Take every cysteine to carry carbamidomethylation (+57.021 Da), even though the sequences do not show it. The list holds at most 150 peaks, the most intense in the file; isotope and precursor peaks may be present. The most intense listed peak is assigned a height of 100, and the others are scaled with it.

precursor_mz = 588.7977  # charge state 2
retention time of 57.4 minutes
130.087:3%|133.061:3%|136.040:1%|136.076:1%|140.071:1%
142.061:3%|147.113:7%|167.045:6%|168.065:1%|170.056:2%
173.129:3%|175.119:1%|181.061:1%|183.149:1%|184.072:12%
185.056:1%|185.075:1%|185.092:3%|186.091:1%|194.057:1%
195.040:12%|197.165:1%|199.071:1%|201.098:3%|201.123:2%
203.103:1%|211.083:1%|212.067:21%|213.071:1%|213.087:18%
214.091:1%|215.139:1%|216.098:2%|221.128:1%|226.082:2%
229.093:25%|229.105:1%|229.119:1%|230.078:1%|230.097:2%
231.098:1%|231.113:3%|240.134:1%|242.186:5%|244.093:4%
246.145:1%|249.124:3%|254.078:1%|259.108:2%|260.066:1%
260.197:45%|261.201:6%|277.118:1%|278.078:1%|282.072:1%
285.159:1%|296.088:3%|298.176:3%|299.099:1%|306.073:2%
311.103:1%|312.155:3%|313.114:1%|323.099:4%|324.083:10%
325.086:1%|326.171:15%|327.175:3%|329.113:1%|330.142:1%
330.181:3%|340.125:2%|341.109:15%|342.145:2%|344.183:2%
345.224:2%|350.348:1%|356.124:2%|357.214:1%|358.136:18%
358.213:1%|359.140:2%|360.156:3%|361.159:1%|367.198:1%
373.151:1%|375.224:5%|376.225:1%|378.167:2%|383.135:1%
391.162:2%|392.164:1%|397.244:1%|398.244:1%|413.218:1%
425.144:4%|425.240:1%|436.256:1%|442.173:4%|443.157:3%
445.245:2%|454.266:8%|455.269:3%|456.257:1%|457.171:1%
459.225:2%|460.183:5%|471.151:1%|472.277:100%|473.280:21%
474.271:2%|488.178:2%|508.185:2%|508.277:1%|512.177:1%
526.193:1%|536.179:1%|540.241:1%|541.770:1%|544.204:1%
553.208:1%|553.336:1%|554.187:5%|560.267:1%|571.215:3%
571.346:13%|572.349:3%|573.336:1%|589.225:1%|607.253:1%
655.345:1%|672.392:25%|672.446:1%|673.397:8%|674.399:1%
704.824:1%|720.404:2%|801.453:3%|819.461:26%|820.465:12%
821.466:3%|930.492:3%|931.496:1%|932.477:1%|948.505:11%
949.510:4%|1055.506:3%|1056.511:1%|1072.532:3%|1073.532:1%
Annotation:
m/z 130.087: y1-NH3+
m/z 147.113: y1+
m/z 173.129: internal TV-CO
m/z 185.092: internal PD-CO
m/z 201.098: a2+
m/z 201.123: internal TV
m/z 211.083: b2-H2O+
m/z 212.067: b2-NH3+
m/z 213.071: b2-NH3+ isotope
m/z 213.087: internal PD
m/z 214.091: internal PD isotope
m/z 216.098: internal NE-CO
m/z 221.128: internal FT-CO
m/z 226.082: internal NE-H2O
m/z 229.093: b2+
m/z 229.119: internal DL
m/z 231.113: internal FT-H2O
m/z 242.186: y2-H2O+
m/z 244.093: internal NE
m/z 249.124: internal FT
m/z 259.108: internal EF-H2O
m/z 260.197: y2+
m/z 261.201: y2+ isotope
m/z 277.118: internal EF
m/z 298.176: internal TVP
m/z 312.155: internal VPD
m/z 326.171: internal PDL
m/z 327.175: internal PDL isotope
m/z 330.142: a3+
m/z 340.125: b3-H2O+
m/z 341.109: b3-NH3+
m/z 357.214: y3-H2O+
m/z 358.136: b3+
m/z 359.140: b3+ isotope
m/z 360.156: internal EFT-H2O
m/z 361.159: internal EFT-H2O isotope
m/z 373.151: internal NEF-H2O
m/z 375.224: y3+
m/z 376.225: y3+ isotope
m/z 378.167: internal EFT
m/z 391.162: internal NEF
m/z 392.164: internal NEF isotope
m/z 425.240: internal VPDL
m/z 445.245: internal FTVP
m/z 454.266: y4-H2O+
m/z 455.269: y4-H2O+ isotope
m/z 472.277: y4+
m/z 473.280: y4+ isotope
m/z 488.178: b4-NH3+
m/z 553.336: y5-H2O+
m/z 571.346: y5+
m/z 572.349: y5+ isotope
m/z 672.392: y6+
m/z 673.397: y6+ isotope
m/z 674.399: y6+ 2nd isotope
m/z 801.453: y7-H2O+
m/z 819.461: y7+
m/z 820.465: y7+ isotope
m/z 821.466: y7+ 2nd isotope
m/z 930.492: y8-H2O+
m/z 931.496: y8-H2O+ isotope
m/z 948.505: y8+
m/z 949.510: y8+ isotope
Best hit: NNEFTVPDLK
Probability correct: 99%
PTMs: none
Elemental formula: C52H81N13O18
Theoretical neutral mass: 1175.5823 Da
Precursor mass error: -1.2 ppm
Source protein: Titin (Ttn, A2ASS6)
Residues: 31188-31197
Species: Mus musculus
Observed mass: 1175.581 Da
Stretches of unproven order: none

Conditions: Sample: Mus musculus. The sample: material: soleus muscle fiber sarcoplasm, laser-microdissected; extract: tryptic digest. Protease for the digest: trypsin. Acquisition was done on Q Exactive.